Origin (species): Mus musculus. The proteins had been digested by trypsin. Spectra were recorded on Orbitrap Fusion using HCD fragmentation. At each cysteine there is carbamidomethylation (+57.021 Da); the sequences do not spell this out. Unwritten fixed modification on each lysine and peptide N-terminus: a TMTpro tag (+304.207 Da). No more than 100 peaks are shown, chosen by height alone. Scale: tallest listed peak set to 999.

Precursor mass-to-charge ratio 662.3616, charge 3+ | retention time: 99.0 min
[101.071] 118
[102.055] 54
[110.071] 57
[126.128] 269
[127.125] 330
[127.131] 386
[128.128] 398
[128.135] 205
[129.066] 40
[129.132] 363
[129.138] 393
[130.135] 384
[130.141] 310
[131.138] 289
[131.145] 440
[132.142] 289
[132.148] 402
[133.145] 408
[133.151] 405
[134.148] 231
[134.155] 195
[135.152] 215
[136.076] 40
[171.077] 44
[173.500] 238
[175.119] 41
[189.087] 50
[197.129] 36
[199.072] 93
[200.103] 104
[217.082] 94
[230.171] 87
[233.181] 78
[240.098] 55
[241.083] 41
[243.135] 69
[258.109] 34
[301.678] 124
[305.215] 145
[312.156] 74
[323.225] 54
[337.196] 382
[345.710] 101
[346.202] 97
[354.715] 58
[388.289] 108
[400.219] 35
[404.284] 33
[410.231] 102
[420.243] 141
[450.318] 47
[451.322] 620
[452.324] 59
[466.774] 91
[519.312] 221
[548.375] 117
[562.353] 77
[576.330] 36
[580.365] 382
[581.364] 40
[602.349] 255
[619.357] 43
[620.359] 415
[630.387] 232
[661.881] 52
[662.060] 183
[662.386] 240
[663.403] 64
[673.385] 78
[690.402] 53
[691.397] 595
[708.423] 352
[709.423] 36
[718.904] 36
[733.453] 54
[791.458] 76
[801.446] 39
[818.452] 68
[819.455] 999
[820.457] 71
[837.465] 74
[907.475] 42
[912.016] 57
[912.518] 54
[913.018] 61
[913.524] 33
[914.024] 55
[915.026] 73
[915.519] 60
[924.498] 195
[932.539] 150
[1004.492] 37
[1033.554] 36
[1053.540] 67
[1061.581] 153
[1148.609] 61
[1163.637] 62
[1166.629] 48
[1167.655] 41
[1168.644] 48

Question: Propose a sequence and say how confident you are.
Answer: DVTAQLESEQEK, almost certain, 99%

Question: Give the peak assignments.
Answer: 101.071 imm Q | 102.055 imm E | 126.128 reporter | 127.125 reporter | 127.131 reporter | 128.128 reporter | 128.135 reporter | 129.132 reporter | 129.138 reporter | 130.135 reporter | 130.141 reporter | 131.138 reporter | 131.145 reporter | 132.142 reporter | 132.148 reporter | 133.145 reporter | 133.151 reporter | 134.148 reporter | 134.155 reporter | 135.152 reporter | 189.087 int. ES-CO | 199.072 int. ES-H2O | 200.103 int. AQ | 217.082 int. ES | 240.098 int. EQ-H2O | 243.135 int. LE | 258.109 int. EQ | 305.215 whole tag | 345.710 y3-H2O(2+) | 346.202 y3-NH3(2+) | 354.715 y3(2+) | 400.219 int. VTAQ | 410.231 y4-H2O(2+) | 420.243 b1 | 451.322 y1 | 452.324 y1 isotope | 519.312 b2 | 562.353 y2-H2O | 580.365 y2 | 581.364 y2 isotope | 602.349 b3-H2O | 620.359 b3 | 663.403 a4 | 673.385 b4-H2O | 691.397 b4 | 708.423 y3 | 709.423 y3 isotope | 791.458 a5 | 801.446 b5-H2O | 819.455 b5 | 820.457 b5 isotope | 837.465 y4 | 907.475 y5-NH3 | 924.498 y5 | 932.539 b6 | 1053.540 y6 | 1061.581 b7 | 1148.609 b8 | 1166.629 y7